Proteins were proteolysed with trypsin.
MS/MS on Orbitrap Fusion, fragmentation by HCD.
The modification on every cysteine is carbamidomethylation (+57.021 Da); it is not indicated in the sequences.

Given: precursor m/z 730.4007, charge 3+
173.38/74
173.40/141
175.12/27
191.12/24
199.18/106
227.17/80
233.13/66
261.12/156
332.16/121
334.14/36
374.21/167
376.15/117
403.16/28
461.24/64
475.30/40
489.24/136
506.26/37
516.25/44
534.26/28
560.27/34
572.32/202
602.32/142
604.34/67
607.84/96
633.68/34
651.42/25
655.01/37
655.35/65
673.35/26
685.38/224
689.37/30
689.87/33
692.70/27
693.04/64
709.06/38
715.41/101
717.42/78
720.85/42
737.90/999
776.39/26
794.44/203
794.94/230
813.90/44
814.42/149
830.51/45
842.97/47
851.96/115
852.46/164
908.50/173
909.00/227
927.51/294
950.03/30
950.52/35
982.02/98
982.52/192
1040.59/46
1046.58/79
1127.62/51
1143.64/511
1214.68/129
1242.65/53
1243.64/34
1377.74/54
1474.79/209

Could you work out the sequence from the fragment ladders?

A precursor at m/z 730.4007 with charge 3+ means a neutral mass of 2188.180 Da.

y series read C-terminus first; origin at water plus a proton (19.018):
y1 175.12: +156.10 = R
y? 475.30: +300.18 = a stretch that the mass alone does not identify
y? 604.34: +129.04 = E
y? 717.42: +113.08 = L/I
y? 830.51: +113.09 = L/I
y? 1046.58: +216.07 = a mass that would fit D + T, or E + S
y? 1143.64: +97.06 = P
y? 1214.68: +71.04 = A
y? 1377.74: +163.06 = Y
y? 1474.79: +97.05 = P
The gap from the last y ion to the whole peptide (MH+) is 714.40, which corresponds to a stretch that the mass alone does not identify

b series, reading in from the N-terminus, initial value a proton (1.007):
b2 227.17: +226.16 = a gap consistent with L/I + L/I
b3 374.21: +147.04 = M(+15.99)
b5 602.32: +228.11 = a mass that would fit D + L/I, or E + V, or M + P
b6 715.41: +113.09 = L/I

Result: (226.16 Da)M[+15.9949](228.11 Da)LPYAP(216.07 Da)LLE(300.18 Da)R, incomplete where a mass is shown. Read L as L or I.

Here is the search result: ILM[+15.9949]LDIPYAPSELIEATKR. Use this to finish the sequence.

- IL: calculated 226.168, observed 226.16
- LD: calculated 228.111, observed 228.11
- SE: calculated 216.075, observed 216.07
- ATK: calculated 300.180, observed 300.18
The peptide's calculated mass is 2188.181 Da.

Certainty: 99%
Assigned peaks:
737.90,y13^2
1143.64,y10
794.94,y14^2 isotope
909.00,y16^2 isotope
1474.79,y13
794.44,y14^2
572.32,y10^2
982.52,y17^2 isotope
908.50,y16^2
374.21,b3
852.46,y15^2 isotope
261.12,internal LM[+15.9949]
602.32,b5
489.24,internal LM[+15.9949]LD
1214.68,y11
332.16,internal PYA
376.15,internal M[+15.9949]LD
851.96,y15^2
199.18,a2
715.41,b6
982.02,y17^2
607.84,y11^2
227.17,b2
1046.58,y9
717.42,y6
604.34,y5
655.35,y17^3 isotope
1377.74,y12
830.51,y7
475.30,y4
655.01,y17^3
689.87,y12^2 isotope
689.37,y12^2
175.12,y1